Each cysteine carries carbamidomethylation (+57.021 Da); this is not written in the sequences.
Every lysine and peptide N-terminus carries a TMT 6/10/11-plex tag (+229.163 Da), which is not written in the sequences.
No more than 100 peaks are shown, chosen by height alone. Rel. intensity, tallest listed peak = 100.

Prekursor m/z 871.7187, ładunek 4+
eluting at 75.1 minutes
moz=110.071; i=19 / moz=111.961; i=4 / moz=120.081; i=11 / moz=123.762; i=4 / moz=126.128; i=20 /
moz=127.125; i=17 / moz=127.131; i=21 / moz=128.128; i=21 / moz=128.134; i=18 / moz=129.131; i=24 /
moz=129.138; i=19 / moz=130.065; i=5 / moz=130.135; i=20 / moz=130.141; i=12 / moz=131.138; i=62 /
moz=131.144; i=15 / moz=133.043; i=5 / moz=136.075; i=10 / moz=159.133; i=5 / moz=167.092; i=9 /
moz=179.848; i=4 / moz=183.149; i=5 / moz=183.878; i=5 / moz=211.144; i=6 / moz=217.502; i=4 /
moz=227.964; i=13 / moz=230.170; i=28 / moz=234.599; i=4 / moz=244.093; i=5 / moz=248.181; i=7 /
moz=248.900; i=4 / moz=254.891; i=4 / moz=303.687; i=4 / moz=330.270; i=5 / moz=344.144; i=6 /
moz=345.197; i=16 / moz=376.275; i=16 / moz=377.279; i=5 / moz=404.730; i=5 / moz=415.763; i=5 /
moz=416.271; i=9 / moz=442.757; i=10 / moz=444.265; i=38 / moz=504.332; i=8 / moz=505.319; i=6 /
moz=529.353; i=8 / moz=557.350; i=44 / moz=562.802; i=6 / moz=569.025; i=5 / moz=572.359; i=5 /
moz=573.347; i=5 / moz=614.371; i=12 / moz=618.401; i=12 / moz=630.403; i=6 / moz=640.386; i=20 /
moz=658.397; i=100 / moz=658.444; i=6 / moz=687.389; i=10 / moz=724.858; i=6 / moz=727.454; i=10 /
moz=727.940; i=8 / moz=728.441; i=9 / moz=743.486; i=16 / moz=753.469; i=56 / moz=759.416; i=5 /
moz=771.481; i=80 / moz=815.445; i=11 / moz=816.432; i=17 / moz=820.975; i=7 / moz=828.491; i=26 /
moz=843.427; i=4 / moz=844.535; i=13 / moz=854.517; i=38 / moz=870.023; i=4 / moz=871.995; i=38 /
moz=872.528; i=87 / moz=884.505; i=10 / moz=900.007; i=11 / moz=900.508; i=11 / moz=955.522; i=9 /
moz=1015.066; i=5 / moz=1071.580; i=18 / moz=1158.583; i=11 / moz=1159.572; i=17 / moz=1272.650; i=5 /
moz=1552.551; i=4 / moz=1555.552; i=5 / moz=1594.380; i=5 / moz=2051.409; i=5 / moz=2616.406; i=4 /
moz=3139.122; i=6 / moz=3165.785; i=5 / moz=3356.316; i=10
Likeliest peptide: TLQNELDDLANTQGTADKNVHELEK (confidence 0.90)
Modifications: only the fixed ones
Formula: C140[13C]12H250N37[15N]3O52
Monoisotopic mass: 3482.8461 Da
Mass error: -0.1 ppm
Share of listed intensity explained: 34%
Backbone bonds with an ion: 11 of 24
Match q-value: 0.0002
Protein: Myosin heavy chain, non-muscle (zip, Q99323)
Protein positions: 1592-1616
Taxon: Drosophila melanogaster
Order taken from the database: T1-Q3, N4-E5, L6-D8, L9-A10, N11-Q13, G14-T15, A16-D17, K18-V20, H21-E22
Annotation: 110.07 imm. H, 126.13 reporter, 127.13 reporter, 127.13 reporter, 128.13 reporter, 128.13 reporter, 129.13 reporter, 129.14 reporter, 130.14 reporter, 130.14 reporter, 131.14 reporter, 131.14 reporter, 230.17 intact tag, 376.28 y1, 377.28 y1 13C, 442.76 y5^2+, 505.32 y2, 572.36 b3, 618.40 y3, 727.94 y8^2+, 728.44 y8^2+ 13C, 815.45 b5, 820.98 y10^2+, 884.51 y5, 900.01 y12^2+, 900.51 y12^2+ 13C, 955.52 y13-NH3^2+, 1071.58 y15^2+, 1158.58 b8

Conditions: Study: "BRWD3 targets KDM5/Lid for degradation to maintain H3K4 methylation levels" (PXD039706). Sample species: Drosophila melanogaster. Protein cleavage by trypsin. The instrument in this experiment was Orbitrap Fusion; ions were fragmented by HCD.